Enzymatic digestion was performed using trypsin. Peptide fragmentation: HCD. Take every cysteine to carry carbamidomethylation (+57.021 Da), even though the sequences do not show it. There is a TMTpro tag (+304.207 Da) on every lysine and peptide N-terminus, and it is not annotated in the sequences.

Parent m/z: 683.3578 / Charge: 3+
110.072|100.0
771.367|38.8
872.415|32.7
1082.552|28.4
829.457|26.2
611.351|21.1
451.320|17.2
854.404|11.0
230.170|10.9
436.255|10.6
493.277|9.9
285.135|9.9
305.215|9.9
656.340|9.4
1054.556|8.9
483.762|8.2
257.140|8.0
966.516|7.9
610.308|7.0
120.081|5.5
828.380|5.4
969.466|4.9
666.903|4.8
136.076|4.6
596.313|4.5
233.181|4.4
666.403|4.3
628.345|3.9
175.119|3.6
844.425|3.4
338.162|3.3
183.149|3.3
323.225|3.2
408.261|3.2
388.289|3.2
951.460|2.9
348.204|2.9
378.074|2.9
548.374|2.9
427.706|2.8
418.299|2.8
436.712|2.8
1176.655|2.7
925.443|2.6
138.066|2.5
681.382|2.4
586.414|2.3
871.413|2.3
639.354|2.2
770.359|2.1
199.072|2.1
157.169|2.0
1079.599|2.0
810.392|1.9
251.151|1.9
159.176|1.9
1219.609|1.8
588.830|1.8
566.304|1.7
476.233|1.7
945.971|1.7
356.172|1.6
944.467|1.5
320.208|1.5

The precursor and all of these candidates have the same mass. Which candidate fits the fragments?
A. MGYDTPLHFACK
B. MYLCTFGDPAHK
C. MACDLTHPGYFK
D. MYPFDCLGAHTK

A
The b and y ions that match come to 18 for A, 4 for B, 2 for C and 2 for D.

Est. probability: 0.99
Marked peaks: [(110.072, "H immonium"), (120.081, "F immonium"), (136.076, "Y immonium"), (251.151, "int LH"), (257.140, "int HF-28"), (285.135, "int HF"), (305.215, "intact tag"), (348.204, "int PLH"), (356.172, "int HFA"), (408.261, "a1"), (436.255, "b1"), (451.320, "y1"), (483.762, "y5^2+"), (493.277, "b2"), (588.830, "y7^2+"), (610.308, "b8^2+"), (611.351, "y2"), (628.345, "a3"), (639.354, "y8^2+"), (656.340, "b3"), (771.367, "b4"), (829.457, "y4"), (844.425, "a5"), (854.404, "b5-18"), (872.415, "b5"), (951.460, "b6-18"), (966.516, "y5"), (969.466, "b6"), (1054.556, "a7"), (1079.599, "y6"), (1082.552, "b7"), (1176.655, "y7"), (1219.609, "b8")]